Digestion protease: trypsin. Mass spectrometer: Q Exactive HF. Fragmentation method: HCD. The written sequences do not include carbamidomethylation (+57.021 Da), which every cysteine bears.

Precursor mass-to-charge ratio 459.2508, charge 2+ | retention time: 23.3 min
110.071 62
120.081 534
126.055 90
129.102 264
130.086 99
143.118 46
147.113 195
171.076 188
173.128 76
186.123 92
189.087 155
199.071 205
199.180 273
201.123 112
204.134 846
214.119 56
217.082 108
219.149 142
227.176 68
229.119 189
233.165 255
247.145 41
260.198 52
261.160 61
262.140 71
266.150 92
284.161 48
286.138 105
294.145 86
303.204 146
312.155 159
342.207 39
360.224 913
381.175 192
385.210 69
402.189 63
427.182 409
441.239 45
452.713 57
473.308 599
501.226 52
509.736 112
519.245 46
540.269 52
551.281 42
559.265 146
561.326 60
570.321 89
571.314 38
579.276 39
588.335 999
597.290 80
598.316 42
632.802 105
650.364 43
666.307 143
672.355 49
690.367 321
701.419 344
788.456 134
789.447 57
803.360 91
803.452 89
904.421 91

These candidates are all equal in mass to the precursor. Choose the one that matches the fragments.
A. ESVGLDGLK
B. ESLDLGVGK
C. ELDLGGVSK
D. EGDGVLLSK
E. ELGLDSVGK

The answer is ESLDLGVGK, option B.

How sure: high
Fragment annotation: 147.113 y1+, 204.134 y2+, 303.204 y3+, 360.224 y4+, 473.308 y5+, 588.335 y6+, 701.419 y7+, 788.456 y8+, 217.082 b2+, 129.102 y1-H2O+, 130.086 y1-NH3+, 186.123 y2-H2O+, 570.321 y6-H2O+, 571.314 y6-NH3+, 342.207 y7-H2O++, 199.071 b2-H2O+, 312.155 b3-H2O+, 427.182 b4-H2O+, 540.269 b5-H2O+, 597.290 b6-H2O+, 189.087 a2+, 173.128 internal SL-CO, 201.123 internal SL, 214.119 internal GVG, 229.119 internal LD, 286.138 internal DLG, 385.210 internal DLGV